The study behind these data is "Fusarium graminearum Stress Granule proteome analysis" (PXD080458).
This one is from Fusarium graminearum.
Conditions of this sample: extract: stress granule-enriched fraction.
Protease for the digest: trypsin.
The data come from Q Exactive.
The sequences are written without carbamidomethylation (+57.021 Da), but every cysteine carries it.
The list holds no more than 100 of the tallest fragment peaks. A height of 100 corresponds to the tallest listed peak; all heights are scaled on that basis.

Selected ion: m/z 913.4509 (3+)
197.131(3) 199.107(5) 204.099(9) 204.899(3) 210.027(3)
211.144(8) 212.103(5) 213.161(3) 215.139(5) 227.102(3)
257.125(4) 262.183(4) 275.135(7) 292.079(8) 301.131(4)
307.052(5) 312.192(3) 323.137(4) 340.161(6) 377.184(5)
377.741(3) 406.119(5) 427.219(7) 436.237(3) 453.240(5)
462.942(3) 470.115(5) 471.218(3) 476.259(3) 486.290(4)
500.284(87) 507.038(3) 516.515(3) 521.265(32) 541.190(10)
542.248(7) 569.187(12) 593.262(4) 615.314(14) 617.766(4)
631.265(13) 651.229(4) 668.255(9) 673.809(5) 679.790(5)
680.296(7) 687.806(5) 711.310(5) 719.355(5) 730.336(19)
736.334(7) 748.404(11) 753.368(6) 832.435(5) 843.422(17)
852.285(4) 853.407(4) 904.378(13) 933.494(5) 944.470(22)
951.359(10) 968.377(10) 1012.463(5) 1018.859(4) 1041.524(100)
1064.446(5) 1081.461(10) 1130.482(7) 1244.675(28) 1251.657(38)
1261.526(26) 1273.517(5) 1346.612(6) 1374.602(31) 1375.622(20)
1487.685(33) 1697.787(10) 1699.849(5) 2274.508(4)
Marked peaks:
500.284 y4
615.314 y5 +D
730.336 y6 +D
843.422 y7 +I
944.470 y8 +T
1041.524 y9 +P
521.265 y9²⁺
1251.657 y11 +PI
215.139 b2 +IT
476.259 b4 +NF
904.378 b7 +MCH
1130.482 b9 +PE
1261.526 b10 +M
631.265 b10²⁺
1374.602 b11 +L
687.806 b11²⁺
1487.685 b12 +L
197.131 b2-H2O
1346.612 a11
199.107 PT internal
211.144 LP internal
227.102 PE internal
292.079 MC internal
312.192 IPT internal
427.219 PTID internal
542.248 PTIDD internal
Proposed peptide: ITNFMCHPEMLLPIPTIDDPVER
Confidence: secure, 99%
Modifications: only the fixed ones | Precursor mass error: +1.1 ppm | Bonds covered: 13 of 22 | Protein match: Oxysterol-binding protein (FUG_LOCUS477316, A0A2H3FMK9)